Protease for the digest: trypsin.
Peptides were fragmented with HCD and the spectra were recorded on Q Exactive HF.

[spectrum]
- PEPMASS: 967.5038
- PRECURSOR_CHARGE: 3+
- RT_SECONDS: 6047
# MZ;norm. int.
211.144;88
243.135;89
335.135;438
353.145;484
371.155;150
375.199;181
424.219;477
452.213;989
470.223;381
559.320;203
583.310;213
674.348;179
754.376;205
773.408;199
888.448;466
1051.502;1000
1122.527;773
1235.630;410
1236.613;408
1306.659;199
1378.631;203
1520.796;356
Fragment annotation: y3 +AER = 375.20; y5 +AI = 559.32; y6 +D = 674.35; y7 +V = 773.41; y8 +D = 888.45; y9 +Y = 1051.50; y10 +A = 1122.53; y11 +L = 1235.63; y12 +A = 1306.66; y14 +TL = 1520.80; b4 = 371.16; b5 +V = 470.22; b6 +I = 583.31; b8 +NG = 754.38; b4-H2O = 353.15; b5-H2O = 452.21; internal IE = 243.14
Interpretation: [-17.0265]-QATSVINGIEADVVTLALAYDVDAIAER (confidence 0.99)
Modifications: cyclisation to pyroglutamate on the N-terminus
Formula: C127H206N32O45
Theoretical neutral mass: 2899.4815 Da
Mass error: +2.8 ppm
Share of listed intensity explained: 80%
Residues the ladder does not order: Q1-S4, N7-G8, I9-V14, T15-L16, A24-I25, A26-R28